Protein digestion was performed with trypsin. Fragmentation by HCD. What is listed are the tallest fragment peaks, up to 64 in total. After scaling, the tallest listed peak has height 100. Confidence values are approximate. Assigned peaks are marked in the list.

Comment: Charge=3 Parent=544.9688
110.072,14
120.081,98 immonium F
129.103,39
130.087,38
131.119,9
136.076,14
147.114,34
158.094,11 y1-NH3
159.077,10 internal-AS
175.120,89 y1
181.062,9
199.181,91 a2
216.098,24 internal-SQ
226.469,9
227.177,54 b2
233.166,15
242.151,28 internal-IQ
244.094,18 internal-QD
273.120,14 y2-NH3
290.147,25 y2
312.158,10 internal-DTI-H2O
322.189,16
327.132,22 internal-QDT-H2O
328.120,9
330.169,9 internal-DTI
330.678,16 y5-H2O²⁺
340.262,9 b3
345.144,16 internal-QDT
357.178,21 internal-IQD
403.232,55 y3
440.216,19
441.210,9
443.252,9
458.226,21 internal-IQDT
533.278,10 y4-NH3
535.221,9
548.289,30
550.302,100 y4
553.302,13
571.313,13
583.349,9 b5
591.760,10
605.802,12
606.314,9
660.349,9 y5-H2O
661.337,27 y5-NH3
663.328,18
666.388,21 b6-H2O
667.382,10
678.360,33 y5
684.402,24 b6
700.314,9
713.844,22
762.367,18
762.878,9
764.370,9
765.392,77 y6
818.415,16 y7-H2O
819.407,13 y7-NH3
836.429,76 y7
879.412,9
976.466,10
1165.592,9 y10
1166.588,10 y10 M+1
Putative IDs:
- LIIQDTIASQFLDR - near certain, 99%
PTMs: none; Molecular formula: C73H121N19O23; Calculated mass: 1631.8883 Da; Backbone bonds with an ion: 12 of 13; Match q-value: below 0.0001